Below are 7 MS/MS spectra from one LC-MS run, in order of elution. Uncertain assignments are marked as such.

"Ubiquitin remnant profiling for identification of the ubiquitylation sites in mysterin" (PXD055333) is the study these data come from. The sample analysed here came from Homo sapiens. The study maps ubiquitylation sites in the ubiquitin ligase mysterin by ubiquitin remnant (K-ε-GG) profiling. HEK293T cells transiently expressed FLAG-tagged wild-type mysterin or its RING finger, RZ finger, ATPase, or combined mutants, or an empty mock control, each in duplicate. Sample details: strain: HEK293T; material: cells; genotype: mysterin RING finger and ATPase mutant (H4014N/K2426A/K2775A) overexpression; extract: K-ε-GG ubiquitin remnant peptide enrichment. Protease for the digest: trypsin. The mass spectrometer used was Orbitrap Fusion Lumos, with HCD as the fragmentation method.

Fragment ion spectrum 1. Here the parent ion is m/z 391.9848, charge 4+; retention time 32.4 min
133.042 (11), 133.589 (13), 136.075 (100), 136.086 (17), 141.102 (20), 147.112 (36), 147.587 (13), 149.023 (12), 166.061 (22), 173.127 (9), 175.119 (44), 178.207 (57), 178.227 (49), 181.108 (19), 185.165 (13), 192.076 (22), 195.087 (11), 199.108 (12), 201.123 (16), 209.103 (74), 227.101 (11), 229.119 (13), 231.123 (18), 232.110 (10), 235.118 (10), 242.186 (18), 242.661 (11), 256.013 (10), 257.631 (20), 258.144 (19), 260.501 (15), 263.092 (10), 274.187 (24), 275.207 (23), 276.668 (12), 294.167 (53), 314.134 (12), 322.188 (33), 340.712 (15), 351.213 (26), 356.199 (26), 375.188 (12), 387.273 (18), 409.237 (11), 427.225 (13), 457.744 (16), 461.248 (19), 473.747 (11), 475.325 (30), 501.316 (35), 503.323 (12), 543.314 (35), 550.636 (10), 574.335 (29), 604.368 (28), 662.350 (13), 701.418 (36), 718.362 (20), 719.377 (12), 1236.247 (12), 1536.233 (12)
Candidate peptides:
1. K[GG]HGSKLVPESLKK - about even, 50%
2. KHGSK[GG]LVPESLKK - about even, 40%
These differ only in where the modification sits.
Fragment matches under the best match: 147.112 y1 +K, 275.207 y2 +K, 475.325 y4 +SL, 604.368 y5 +E, 701.418 y6 +P, 351.213 y6++

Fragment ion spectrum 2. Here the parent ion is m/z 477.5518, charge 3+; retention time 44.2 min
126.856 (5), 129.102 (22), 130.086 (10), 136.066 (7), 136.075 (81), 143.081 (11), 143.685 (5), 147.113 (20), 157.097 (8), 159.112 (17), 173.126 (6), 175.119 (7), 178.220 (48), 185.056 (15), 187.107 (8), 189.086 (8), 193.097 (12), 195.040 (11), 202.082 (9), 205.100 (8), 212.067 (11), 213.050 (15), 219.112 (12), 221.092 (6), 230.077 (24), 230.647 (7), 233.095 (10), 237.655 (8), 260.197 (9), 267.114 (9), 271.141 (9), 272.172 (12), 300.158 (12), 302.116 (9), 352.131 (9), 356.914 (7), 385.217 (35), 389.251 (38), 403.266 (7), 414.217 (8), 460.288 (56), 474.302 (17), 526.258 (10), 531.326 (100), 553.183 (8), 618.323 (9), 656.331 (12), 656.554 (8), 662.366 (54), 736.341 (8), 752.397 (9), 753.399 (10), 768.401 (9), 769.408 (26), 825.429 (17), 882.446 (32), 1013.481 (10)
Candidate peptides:
1. DNSTMGYMAAK[GG]K - almost certain, 99%
Fragment matches: 147.113 y1 +K, 389.251 y2 +K[GG], 460.288 y3 +A, 230.647 y3++, 531.326 y4 +A, 662.366 y5 +M, 825.429 y6 +Y, 882.446 y7 +G, 1013.481 y8 +M, 230.077 b2 +DN, 129.102 y1-H2O, 130.086 y1-NH3, 212.067 b2-H2O, 213.050 b2-NH3, 202.082 a2, 143.081 int AA, 189.086 int ST, 193.097 int GY-CO, 205.100 int TM-CO, 221.092 int GY, 233.095 int TM, 352.131 int MGY, 385.217 int AAK[GG], 136.075 Imm-Y

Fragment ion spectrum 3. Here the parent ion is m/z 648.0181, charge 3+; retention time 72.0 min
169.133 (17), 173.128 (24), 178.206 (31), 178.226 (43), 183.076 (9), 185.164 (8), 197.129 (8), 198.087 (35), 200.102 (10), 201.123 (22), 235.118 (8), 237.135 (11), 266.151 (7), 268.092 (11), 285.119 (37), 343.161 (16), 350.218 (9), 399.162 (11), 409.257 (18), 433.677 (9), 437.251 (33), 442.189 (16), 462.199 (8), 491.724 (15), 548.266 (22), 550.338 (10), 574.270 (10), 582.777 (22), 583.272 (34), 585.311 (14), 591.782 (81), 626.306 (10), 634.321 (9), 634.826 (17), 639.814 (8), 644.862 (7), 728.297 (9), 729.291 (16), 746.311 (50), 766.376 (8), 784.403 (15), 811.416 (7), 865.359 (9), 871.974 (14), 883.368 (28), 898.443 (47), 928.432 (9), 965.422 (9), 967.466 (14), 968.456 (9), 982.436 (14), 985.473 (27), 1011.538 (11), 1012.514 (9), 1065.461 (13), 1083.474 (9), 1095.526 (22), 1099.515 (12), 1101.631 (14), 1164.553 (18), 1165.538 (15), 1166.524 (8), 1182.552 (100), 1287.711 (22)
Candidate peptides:
1. AQNDLIWNIKDELK[GG]K - less likely, 30%
2. AQNDLIWNIKDELKK[GG] - less likely, 25%
These differ only in where the modification sits.
Fragment matches under the best match: 1101.631 y8, 1287.711 y9 +W, 871.974 y13++, 200.102 b2 +AQ, 183.076 b2-NH3

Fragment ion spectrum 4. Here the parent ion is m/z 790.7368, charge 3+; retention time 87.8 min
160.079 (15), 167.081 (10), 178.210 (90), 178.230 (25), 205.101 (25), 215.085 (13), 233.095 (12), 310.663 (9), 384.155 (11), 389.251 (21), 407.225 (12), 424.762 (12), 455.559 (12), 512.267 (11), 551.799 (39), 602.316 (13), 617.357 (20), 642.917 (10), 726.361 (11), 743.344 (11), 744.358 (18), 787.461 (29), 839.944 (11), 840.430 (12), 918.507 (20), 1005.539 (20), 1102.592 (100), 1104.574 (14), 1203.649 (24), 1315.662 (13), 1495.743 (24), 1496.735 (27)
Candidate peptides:
1. MTLDTLSIYETPSMGLLDK[GG]K - highly likely, 85%
Fragment matches: 389.251 y2 +K[GG]K, 617.357 y4 +LD, 787.461 y6 +GL, 918.507 y7 +M, 1005.539 y8 +S, 1102.592 y9 +P, 551.799 y9++, 1203.649 y10 +T, 1495.743 y12 +YE, 233.095 b2 +MT, 1315.662 y11-NH3, 215.085 b2-H2O, 744.358 b7-H2O, 205.101 a2, 1496.735 y12 13C

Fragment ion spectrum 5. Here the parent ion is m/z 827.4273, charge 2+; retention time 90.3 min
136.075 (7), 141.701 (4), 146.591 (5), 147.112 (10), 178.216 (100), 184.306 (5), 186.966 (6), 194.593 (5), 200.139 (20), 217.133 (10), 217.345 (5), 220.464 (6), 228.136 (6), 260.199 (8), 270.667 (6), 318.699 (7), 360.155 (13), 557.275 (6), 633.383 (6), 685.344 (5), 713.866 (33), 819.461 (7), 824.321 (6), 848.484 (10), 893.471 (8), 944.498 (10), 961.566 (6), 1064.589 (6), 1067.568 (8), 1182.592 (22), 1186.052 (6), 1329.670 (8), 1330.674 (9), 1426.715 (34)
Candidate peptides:
1. NLPFDFTWK[GG]MLK - almost certain, 99%
Fragment matches: 147.112 y1 +K, 260.199 y2 +L, 633.383 y4 +K[GG]M, 819.461 y5 +W, 1067.568 y7 +FT, 1182.592 y8 +D, 1329.670 y9 +F, 1426.715 y10 +P, 713.866 y10++, 228.136 b2 +NL, 200.139 a2, 360.155 int PFD, 1330.674 y9 13C

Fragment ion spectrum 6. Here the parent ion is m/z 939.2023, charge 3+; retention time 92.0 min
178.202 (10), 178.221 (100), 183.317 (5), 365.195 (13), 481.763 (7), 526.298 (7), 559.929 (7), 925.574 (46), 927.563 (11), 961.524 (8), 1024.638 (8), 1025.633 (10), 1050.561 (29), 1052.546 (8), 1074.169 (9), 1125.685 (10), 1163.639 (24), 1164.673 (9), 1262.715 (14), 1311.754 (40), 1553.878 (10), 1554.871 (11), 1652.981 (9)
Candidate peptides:
1. VQHITDATLAIVK[GG]GETVPLDVLQIK - highly likely, 90%
Fragment matches: 925.574 y8, 1024.638 y9 +V, 1125.685 y10 +T, 1311.754 y12 +GE, 1553.878 y13 +K[GG], 1652.981 y14 +V, 365.195 b3 +VQH, 1050.561 b10, 1163.639 b11 +I, 1262.715 b12 +V, 961.524 b9-H2O, 1025.633 y9 13C, 1554.871 y13 13C

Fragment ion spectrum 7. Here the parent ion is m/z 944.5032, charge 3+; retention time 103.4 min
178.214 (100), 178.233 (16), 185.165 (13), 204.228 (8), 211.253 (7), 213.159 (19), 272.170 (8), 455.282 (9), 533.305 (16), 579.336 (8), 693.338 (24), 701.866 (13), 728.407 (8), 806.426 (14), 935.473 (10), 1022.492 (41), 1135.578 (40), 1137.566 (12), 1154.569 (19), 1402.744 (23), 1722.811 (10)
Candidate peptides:
1. VLIEATK[GG]AFLDNPGILSELC[Carbamidomethyl]GTLSR - highly likely, 90%
Fragment matches: 533.305 y5, 693.338 y6 +C[Carbamidomethyl], 806.426 y7 +L, 935.473 y8 +E, 1022.492 y9 +S, 1135.578 y10 +L, 1402.744 y13 +PGI, 701.866 y13++, 213.159 b2 +VL, 455.282 b4 +IE, 185.165 a2